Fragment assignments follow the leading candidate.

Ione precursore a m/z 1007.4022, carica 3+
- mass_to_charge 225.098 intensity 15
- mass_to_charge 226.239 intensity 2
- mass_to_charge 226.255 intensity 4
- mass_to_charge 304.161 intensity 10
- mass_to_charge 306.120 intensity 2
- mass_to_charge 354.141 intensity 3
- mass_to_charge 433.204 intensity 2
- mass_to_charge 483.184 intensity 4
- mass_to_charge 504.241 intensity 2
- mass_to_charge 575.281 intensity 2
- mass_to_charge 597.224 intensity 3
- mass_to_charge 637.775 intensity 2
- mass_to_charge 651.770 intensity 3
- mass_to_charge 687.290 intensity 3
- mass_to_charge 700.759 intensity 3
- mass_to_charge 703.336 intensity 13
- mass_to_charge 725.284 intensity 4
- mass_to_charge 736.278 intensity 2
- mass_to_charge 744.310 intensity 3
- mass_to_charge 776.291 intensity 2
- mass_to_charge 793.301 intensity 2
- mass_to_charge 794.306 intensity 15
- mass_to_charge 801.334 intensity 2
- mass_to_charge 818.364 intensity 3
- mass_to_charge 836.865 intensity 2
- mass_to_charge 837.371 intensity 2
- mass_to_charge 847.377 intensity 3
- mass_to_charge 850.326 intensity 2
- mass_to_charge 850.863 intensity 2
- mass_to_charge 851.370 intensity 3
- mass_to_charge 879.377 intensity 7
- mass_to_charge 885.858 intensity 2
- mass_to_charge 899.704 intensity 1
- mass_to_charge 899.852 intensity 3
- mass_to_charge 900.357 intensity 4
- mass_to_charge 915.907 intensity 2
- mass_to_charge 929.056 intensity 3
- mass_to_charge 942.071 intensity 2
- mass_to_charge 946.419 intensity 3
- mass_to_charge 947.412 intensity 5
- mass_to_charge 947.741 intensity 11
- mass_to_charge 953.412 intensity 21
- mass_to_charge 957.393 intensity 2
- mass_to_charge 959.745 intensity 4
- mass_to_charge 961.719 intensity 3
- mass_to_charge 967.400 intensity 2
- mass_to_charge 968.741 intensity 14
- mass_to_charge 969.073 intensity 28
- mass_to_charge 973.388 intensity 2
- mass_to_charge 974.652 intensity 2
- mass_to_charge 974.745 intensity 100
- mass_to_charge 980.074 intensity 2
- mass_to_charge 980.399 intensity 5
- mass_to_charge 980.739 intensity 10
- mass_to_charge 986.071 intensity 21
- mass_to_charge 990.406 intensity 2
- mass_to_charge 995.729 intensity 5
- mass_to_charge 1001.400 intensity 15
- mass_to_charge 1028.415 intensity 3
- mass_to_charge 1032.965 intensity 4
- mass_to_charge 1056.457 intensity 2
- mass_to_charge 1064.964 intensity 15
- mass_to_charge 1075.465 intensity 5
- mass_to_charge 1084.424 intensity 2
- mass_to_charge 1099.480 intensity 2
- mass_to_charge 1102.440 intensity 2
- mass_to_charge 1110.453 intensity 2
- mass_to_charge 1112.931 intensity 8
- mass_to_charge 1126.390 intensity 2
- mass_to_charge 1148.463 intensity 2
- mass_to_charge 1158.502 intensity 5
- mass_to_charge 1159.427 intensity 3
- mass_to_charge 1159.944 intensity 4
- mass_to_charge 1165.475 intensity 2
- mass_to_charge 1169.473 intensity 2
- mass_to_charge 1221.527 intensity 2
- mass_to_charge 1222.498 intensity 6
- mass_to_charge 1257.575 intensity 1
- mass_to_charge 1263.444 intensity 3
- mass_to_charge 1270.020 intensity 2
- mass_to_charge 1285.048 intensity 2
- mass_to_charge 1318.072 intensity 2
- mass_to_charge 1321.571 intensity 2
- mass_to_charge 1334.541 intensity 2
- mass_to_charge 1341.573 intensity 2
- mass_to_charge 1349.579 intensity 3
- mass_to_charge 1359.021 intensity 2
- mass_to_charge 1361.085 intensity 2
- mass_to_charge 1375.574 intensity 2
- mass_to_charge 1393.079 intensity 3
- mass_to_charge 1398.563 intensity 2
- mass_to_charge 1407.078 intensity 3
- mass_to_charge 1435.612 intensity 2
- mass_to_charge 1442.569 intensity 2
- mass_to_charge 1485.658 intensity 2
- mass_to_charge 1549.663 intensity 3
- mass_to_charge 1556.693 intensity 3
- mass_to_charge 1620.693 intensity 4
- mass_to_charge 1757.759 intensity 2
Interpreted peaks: {"225.098": "b2", "304.161": "y2", "354.141": "b3", "433.204": "y3", "483.184": "b4", "504.241": "y4", "575.281": "y5", "597.224": "b5", "651.770": "b11-H3PO4++", "687.290": "b12-H3PO4++", "700.759": "b11++", "703.336": "y6", "725.284": "b6", "736.278": "b12++", "744.310": "b13-H3PO4++", "793.301": "b13++", "794.306": "b7-H3PO4", "801.334": "y7-NH3", "818.364": "y7", "847.377": "y15-CH4SO++", "850.326": "b14++", "850.863": "b15-H3PO4++", "851.370": "b15-H3PO4++ isotope", "879.377": "y15++", "899.852": "b15++", "900.357": "b15++ isotope", "946.419": "y8", "961.719": "y24+++", "974.745": "precursor-H3PO4+++", "986.071": "precursor-CH4SO+++", "1001.400": "precursor-H2O+++", "1028.415": "b9-H3PO4", "1032.965": "y18-CH4SO++", "1056.457": "y18-NH3++", "1064.964": "y18++", "1075.465": "y9", "1099.480": "y19-H3PO4++", "1110.453": "b19-H3PO4++", "1126.390": "b9", "1148.463": "y19++", "1158.502": "y10-CH4SO", "1159.427": "b19++", "1165.475": "b10-H3PO4", "1222.498": "y10", "1257.575": "y11-CH4SO", "1263.444": "b10", "1285.048": "y22-H3PO4++", "1321.571": "y11", "1349.579": "y23-H3PO4++", "1359.021": "b23++", "1393.079": "y24-H3PO4++", "1398.563": "y23++", "1435.612": "y12", "1485.658": "y13-CH4SO", "1549.663": "y13", "1556.693": "y14-CH4SO", "1620.693": "y14", "1757.759": "y15"}
Potential peptides:
1. HSEENQS(+79.97)PHHHANNVM(+15.99)EQDQAAEER - almost certain, 99%
Molecular formula: C116H175N42O50PS | Order taken from the database: P8-H9, E24-R25

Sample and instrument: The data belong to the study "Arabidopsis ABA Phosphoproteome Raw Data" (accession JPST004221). The sample was sourced from Arabidopsis thaliana. The sample: strain: Col-0; genotype: wild type; material: shoot; treatment: abscisic acid (ABA); dose: 50 µM; time: 90 min; extract: phosphopeptide enrichment (HAMMOC). Enzyme used for proteolysis: trypsin. The fragmentation method was HCD, and the measurements were made on Q Exactive.